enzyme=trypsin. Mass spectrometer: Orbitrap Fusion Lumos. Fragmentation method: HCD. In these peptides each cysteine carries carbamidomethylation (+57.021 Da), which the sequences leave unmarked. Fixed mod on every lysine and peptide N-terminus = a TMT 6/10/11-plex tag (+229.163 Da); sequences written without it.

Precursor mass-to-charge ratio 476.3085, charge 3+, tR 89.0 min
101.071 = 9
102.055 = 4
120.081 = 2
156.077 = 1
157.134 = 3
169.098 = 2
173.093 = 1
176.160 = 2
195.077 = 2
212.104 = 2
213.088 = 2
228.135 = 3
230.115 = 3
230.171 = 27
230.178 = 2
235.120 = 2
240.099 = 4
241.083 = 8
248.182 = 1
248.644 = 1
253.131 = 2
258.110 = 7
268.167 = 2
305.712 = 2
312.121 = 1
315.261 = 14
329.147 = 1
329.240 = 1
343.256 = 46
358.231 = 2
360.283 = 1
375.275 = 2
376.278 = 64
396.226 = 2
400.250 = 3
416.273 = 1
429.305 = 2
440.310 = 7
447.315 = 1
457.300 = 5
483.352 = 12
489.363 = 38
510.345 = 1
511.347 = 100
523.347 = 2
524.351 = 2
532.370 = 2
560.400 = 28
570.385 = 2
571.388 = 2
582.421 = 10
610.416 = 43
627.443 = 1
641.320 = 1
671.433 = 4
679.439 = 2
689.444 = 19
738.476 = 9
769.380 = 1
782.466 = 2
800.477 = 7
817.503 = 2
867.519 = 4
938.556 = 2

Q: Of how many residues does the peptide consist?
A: 9 amino acid residues.

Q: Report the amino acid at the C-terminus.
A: Lysine (K).

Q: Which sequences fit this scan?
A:
1. IPAVQEAIK: confident

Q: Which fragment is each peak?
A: 101.071 (immonium Q); 102.055 (immonium E); 169.098 (internal PA); 228.135 (internal VQ); 230.115 (internal QE-CO); 230.171 (tag ion); 240.099 (internal QE-H2O); 258.110 (internal QE); 268.167 (internal PAV); 315.261 (a1); 329.147 (internal QEA); 343.256 (b1); 376.278 (y1); 396.226 (internal PAVQ); 400.250 (y5-H2O^2); 440.310 (b2); 483.352 (a3); 489.363 (y2); 511.347 (b3); 560.400 (y3); 582.421 (a4); 610.416 (b4); 671.433 (y4-H2O); 689.444 (y4); 738.476 (b5); 800.477 (y5-NH3); 817.503 (y5); 867.519 (b6); 938.556 (b7)

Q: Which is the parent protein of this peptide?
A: Chaperone protein DnaK (dnaK, B8FUN4), residues 317 to 325.

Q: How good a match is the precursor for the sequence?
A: Referenced to the computed m/z of 476.3060, the error is +5.3 ppm.

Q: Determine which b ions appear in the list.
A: b1, b2, b3, b4, b5, b6 and b7.